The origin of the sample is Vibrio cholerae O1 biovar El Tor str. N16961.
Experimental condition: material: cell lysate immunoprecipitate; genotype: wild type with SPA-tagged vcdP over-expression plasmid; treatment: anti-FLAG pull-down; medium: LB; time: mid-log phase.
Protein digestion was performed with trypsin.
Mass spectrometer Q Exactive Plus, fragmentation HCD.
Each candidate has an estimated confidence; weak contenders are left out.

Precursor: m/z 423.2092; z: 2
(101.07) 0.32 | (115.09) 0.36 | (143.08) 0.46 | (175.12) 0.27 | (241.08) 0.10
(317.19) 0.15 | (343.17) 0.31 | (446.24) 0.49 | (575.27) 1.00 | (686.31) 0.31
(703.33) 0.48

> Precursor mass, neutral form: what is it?
By the relation M = (m/z − 1.00728) × 2, M is 844.404 Da.

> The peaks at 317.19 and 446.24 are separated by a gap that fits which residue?
The spacing of 129.05 matches glutamate (E), whose residue mass is 129.04.

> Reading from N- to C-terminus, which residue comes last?
Arginine, R.

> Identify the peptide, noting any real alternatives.
AAQEEAAR (confidence 0.99)

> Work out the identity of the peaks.
y1 +R = 175.12, y3 +AA = 317.19, y4 +E = 446.24, y5 +E = 575.27, y6 +Q = 703.33, b2 +AA = 143.08, y6-17 = 686.31, y6-18^2 = 343.17, a2 = 115.09, Imm-Q = 101.07

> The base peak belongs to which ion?
m/z 575.27 = y5; the last 5 residues (EEAAR), charge 1+.

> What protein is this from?
Major outer membrane lipoprotein Lpp (lpp, Q9KNA6), residues 98 to 105.

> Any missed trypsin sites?
There are none.